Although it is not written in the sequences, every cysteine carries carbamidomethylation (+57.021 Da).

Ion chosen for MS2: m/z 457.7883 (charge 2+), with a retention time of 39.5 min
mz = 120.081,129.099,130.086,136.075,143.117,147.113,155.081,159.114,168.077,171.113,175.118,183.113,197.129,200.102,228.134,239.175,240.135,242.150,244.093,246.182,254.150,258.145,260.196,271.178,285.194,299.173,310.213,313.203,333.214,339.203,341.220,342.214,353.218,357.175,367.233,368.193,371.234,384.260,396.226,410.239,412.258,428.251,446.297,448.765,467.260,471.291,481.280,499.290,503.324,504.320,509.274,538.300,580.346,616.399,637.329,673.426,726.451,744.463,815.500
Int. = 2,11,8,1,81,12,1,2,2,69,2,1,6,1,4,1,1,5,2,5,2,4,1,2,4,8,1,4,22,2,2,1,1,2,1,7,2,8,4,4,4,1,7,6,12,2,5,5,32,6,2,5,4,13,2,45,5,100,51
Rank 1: VAAGLGLSVK
Estimated confidence: 99%
Competing matches: none in contention
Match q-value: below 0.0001
Fragment ions: 130.09 is y1-NH3, 143.12 is a2, 147.11 is y1, 171.11 is b2, 200.10 is int AAG, 228.13 is int GLG, 240.14 is int GLS-H2O, 242.15 is b3, 246.18 is y2, 258.15 is int GLS, 271.18 is a4, 299.17 is b4, 333.21 is y3, 341.22 is int GLGL, 384.26 is a5, 412.26 is b5, 446.30 is y4, 503.32 is y5, 616.40 is y6, 673.43 is y7, 726.45 is y8-H2O, 744.46 is y8, 815.50 is y9

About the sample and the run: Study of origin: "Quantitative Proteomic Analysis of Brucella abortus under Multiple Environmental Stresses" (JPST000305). In terms of species, the sample is from Brucella abortus. Sample details: strain: 104-M; material: cells. Digestion was done with trypsin. Instrument of acquisition: Q Exactive.